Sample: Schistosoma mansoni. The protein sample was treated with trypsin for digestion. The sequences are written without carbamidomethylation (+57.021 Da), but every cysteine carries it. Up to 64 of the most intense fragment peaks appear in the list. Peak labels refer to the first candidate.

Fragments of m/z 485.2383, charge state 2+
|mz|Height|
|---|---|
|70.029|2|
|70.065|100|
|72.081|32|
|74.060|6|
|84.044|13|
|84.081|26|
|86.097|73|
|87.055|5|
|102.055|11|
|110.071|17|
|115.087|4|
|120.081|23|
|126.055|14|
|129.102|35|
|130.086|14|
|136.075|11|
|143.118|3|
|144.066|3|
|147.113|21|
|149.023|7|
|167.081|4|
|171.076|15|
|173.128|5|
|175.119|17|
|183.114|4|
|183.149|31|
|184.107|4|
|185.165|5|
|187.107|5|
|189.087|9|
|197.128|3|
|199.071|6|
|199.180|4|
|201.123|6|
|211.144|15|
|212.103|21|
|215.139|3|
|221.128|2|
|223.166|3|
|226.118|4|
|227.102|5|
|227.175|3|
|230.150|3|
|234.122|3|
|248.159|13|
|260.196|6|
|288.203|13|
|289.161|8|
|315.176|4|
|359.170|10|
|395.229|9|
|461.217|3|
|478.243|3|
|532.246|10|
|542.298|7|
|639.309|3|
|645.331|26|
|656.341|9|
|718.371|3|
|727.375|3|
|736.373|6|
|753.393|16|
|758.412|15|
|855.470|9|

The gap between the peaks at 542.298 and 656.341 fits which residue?
With a residue mass of 114.043, asparagine (N) matches the gap of 114.043.

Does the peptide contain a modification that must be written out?
None.

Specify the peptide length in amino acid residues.
The peptide has 8 residues.

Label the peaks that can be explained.
y1	147.113
y2	248.159
y3	395.229
y4	542.298
y5	656.341
y6	753.393
y1-H2O	129.102
y1-NH3	130.086
y2-H2O	230.150
y5-NH3	639.309
y6-NH3	736.373
b2-H2O	199.071
a1	102.055
a2	189.087
internal PNF	359.170
imm. P	70.065
imm. T	74.060
imm. E-H2O	84.044
imm. K-NH3	84.081
imm. N	87.055
imm. F	120.081

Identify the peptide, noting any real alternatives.
ESPNFFTK (prob. 0.99)